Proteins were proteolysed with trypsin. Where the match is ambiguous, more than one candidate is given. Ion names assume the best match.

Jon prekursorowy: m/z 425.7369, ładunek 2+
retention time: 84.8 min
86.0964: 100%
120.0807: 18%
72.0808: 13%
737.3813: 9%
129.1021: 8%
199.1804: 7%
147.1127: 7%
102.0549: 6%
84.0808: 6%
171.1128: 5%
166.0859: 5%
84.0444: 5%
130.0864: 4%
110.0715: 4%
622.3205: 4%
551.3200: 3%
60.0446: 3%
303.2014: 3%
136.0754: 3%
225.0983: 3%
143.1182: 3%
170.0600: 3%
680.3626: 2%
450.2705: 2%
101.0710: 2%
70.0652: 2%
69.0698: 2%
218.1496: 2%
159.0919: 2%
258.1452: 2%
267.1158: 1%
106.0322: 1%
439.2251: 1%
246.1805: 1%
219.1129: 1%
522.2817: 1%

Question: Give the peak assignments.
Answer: 72.0808 [Imm-V] | 84.0444 [Imm-E-18] | 84.0808 [Imm-K-17] | 86.0964 [Imm-L/I] | 102.0549 [Imm-E] | 120.0807 [Imm-F] | 129.1021 [y(1)-18] | 130.0864 [y(1)-17] | 143.1182 [a(2)] | 147.1127 [y(1)] | 171.1128 [b(2)] | 246.1805 [y(2)] | 303.2014 [y(3)] | 450.2705 [y(4)] | 551.3200 [y(5)] | 680.3626 [y(6)] | 737.3813 [y(7)]

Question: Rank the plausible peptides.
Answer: LGETFGVK 99%

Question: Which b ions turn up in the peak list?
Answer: b2.

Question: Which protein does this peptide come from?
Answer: Pseudaminic acid synthase (pseI, A0AB74KR12, Helicobacter pylori), residues 191 to 198; number of other genes with the same peptide: 13.